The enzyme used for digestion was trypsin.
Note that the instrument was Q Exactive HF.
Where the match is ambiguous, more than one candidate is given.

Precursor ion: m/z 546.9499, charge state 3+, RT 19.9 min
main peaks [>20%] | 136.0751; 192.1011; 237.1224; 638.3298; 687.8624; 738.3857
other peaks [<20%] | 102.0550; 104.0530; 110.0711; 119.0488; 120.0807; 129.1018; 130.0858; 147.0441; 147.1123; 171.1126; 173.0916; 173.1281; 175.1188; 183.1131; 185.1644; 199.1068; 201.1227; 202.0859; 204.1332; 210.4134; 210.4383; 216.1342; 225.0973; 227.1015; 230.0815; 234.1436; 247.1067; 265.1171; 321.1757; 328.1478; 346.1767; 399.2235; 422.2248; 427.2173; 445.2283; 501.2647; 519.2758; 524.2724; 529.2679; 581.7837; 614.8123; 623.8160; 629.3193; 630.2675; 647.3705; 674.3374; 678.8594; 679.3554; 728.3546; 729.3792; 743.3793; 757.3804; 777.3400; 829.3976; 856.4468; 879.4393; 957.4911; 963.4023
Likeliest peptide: YTVLDREDKPTSSK
Assignment confidence: high
Molecular formula: C70H115N19O26
Error: +1.1 ppm
Backbone bonds with an ion: 11 of 13
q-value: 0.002
Measured neutral mass: 1637.828 Da
Order not shown by the fragments: R6-D8
Interpreted peaks: 147.1123 -> y1; 234.1436 -> y2; 321.1757 -> y3; 422.2248 -> y4; 519.2758 -> y5; 647.3705 -> y6; 524.2724 -> y9 2+; 581.7837 -> y10 2+; 638.3298 -> y11 2+; 687.8624 -> y12 2+; 738.3857 -> y13 2+; 265.1171 -> b2; 129.1018 -> y1-H2O; 130.0858 -> y1-NH3; 216.1342 -> y2-H2O; 501.2647 -> y5-H2O; 629.3193 -> y11-H2O 2+; 678.8594 -> y12-H2O 2+; 679.3554 -> y12-NH3 2+; 729.3792 -> y13-H2O 2+; 247.1067 -> b2-H2O; 346.1767 -> b3-H2O; 237.1224 -> a2; 171.1126 -> internal-PT-CO; 173.1281 -> internal-TV-CO; 183.1131 -> internal-TV-H2O; 199.1068 -> internal-PT; 201.1227 -> internal-TV; 529.2679 -> internal-REDK; 102.0550 -> imm. E; 136.0751 -> imm. Y